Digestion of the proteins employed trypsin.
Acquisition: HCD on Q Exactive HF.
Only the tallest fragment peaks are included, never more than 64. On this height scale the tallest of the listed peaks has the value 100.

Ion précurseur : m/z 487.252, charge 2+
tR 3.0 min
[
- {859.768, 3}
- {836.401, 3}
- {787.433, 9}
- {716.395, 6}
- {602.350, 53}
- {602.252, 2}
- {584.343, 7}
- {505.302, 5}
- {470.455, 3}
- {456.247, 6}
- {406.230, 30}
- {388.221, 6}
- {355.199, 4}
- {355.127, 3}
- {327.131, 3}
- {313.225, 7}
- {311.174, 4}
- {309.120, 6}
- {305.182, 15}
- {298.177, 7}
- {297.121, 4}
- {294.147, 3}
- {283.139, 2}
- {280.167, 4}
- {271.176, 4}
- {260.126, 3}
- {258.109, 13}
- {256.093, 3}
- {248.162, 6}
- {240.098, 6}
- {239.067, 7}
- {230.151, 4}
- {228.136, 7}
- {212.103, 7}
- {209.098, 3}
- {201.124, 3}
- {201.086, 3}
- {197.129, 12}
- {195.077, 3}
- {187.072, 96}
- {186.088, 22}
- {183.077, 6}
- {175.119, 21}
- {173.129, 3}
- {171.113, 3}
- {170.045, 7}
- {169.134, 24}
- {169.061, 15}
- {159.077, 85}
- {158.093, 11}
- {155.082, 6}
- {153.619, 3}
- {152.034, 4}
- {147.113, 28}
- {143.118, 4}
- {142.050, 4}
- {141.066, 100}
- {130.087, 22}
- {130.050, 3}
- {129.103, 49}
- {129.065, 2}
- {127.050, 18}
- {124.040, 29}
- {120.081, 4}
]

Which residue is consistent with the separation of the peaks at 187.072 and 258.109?
Observed difference: 71.037. Matching residue: alanine (A). Residue mass: 71.037.

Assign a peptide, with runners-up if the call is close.
GEANPVTGTK
Posterior probability: 0.99

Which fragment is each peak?
147.11 y1, 248.16 y2, 305.18 y3, 406.23 y4, 505.30 y5, 602.35 y6, 716.40 y7, 787.43 y8, 187.07 b2, 258.11 b3, 129.10 y1-H2O, 130.09 y1-NH3, 230.15 y2-H2O, 388.22 y4-H2O, 584.34 y6-H2O, 169.06 b2-H2O, 240.10 b3-H2O, 355.13 b4-NH3, 159.08 a2, 158.09 int(AN-CO), 169.13 int(PV-CO), 173.13 int(VT-CO), 183.08 int(EA-H2O), 186.09 int(AN), 197.13 int(PV), 201.09 int(EA), 201.12 int(VT), 212.10 int(NP), 260.13 int(TGT), 280.17 int(PVT-H2O), 283.14 int(ANP), 298.18 int(PVT), 311.17 int(NPV), 355.20 int(PVTG), 456.25 int(PVTGT)

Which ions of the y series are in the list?
y1, y2, y3, y4, y5, y6, y7 and y8.